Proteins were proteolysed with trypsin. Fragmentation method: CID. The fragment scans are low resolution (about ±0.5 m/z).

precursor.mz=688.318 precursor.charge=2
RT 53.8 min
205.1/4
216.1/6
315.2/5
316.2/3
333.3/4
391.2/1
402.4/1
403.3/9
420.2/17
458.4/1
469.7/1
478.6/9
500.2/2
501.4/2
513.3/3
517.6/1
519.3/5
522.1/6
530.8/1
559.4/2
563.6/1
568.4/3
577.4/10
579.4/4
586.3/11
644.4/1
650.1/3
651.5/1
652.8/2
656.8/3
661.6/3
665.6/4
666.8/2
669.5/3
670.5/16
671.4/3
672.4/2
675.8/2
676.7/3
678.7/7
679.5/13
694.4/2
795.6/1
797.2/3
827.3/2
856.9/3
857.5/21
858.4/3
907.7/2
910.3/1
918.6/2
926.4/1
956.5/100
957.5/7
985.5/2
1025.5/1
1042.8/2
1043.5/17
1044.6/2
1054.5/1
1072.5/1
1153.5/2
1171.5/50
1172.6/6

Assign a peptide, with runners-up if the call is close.
RFSSTDYVSQW (confident)

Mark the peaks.
y1 205.1 | y2-H2O 315.2 | y2 333.3 | y3-NH3 403.3 | y3 420.2 | b8++ 478.6 | y4 519.3 | b10-H2O++ 577.4 | b5 579.4 | b10++ 586.3 | precursor-H2O++ 679.5 | b7 857.5 | b7 M+1 858.4 | b8 956.5 | b8 M+1 957.5 | b9 1043.5 | b9 M+1 1044.6 | b10-H2O 1153.5 | b10 1171.5 | b10 M+1 1172.6

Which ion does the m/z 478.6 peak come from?
The ion at m/z 478.6 is b8++, corresponding to the first 8 residues (RFSSTDYV), charge 2+.

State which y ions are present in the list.
y1, y2, y3 and y4.

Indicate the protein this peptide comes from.
Peptidase M12B domain-containing protein (A0A8W8KXZ7), residues 1147 to 1157 (shared; other genes: 1).